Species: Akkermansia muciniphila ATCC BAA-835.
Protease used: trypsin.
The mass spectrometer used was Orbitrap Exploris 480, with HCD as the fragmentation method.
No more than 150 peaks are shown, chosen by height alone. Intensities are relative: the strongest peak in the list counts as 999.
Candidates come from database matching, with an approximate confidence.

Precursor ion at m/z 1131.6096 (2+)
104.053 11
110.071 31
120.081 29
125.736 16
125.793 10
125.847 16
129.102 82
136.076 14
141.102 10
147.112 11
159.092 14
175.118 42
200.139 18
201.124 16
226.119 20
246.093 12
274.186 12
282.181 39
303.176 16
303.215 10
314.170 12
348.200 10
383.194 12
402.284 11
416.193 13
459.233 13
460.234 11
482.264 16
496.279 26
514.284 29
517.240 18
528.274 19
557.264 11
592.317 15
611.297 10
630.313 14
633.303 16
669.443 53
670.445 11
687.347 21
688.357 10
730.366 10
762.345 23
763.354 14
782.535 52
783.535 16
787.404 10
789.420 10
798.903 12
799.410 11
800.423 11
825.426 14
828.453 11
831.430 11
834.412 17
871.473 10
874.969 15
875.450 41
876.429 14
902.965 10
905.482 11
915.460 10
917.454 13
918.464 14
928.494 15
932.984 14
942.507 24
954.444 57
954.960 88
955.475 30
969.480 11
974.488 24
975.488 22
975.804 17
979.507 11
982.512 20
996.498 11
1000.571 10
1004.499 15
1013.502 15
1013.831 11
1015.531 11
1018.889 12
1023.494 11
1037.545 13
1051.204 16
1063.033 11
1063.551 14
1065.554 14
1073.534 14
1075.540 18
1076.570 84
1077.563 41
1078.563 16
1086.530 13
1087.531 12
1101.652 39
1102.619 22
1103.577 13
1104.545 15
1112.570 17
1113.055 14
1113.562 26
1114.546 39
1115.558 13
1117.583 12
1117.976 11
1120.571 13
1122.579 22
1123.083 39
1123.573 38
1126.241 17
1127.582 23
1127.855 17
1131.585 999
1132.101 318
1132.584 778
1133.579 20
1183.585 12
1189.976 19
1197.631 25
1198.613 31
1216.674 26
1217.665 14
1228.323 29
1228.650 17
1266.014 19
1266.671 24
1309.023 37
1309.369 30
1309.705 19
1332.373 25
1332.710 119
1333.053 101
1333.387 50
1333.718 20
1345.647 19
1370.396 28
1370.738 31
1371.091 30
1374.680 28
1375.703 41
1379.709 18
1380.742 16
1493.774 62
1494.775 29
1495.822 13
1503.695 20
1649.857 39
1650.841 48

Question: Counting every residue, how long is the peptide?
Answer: 21 residues in total.

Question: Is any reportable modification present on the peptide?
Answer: Negative.

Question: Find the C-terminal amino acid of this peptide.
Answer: Arginine, R.

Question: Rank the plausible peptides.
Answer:
- LSVVDVGVNYDFGDLPGLVKR (almost certain)

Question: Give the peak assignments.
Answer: y1+ +R (175.118) | y2+ +K (303.215) | y3+ +V (402.284) | y6+ +PGL (669.443) | y7+ +L (782.535) | y10+ +FGD (1101.652) | y11+ +D (1216.674) | y12+ +Y (1379.709) | y13+ +N (1493.774) | y15+ +GV (1649.857) | y15++ (825.426) | y16++ +V (874.969) | b2+ +LS (201.124) | b5+ +VVD (514.284) | b3-H2O+ (282.181) | b5-H2O+ (496.279) | precursor-NH3++ (1123.083) | int VVD (314.170) | int GDLP (383.194) | imm. F (120.081) | imm. Y (136.076) | y6+ isotope (670.445) | y7+ isotope (783.535) | y13+ isotope (1494.775)

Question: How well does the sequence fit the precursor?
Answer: Referenced to the computed m/z of 1131.6101, the error is -0.4 ppm.

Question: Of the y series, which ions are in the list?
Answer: y1, y2, y3, y6, y7, y10, y11, y12, y13, y15 and y16.

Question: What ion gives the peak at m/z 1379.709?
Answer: mz=1379.709; ion=y12+; description=the last 12 residues (YDFGDLPGLVKR), charge 1+

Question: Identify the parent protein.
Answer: Nicotinate-nucleotide--dimethylbenzimidazole phosphoribosyltransferase (cobT, B2UM55), residues 104 to 124.